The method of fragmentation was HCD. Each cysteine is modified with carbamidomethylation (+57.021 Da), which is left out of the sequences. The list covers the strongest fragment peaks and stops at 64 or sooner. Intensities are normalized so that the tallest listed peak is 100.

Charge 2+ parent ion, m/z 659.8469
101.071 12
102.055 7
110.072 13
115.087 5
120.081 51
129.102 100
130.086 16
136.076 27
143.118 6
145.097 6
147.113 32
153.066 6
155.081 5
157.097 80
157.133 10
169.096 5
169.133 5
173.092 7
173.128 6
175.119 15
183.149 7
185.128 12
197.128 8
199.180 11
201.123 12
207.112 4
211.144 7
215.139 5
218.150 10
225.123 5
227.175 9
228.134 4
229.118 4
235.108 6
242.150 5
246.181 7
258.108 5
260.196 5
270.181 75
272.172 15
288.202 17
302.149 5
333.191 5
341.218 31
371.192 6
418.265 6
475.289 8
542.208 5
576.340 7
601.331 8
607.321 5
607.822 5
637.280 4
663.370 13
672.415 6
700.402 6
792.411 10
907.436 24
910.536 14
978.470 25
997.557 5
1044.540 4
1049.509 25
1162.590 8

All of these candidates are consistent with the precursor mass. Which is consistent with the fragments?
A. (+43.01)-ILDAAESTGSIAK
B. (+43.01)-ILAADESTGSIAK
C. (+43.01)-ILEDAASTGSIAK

Final answer: B, (+43.01)-ILAADESTGSIAK. Matched b and y ions stand at 11 for A, 14 for B and 10 for C.

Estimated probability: 99%
Labelled peaks:
102.055 → E immonium
129.102 → a1
130.086 → y1-17
147.113 → y1
157.097 → b1
157.133 → int. LA-28
185.128 → int. LA
201.123 → y2-17
218.150 → y2
258.108 → int. AAD
270.181 → b2
341.218 → b3
371.192 → int. LAAD
418.265 → y4
475.289 → y5
576.340 → y6
663.370 → y7
792.411 → y8
907.436 → y9
978.470 → y10
1049.509 → y11
1162.590 → y12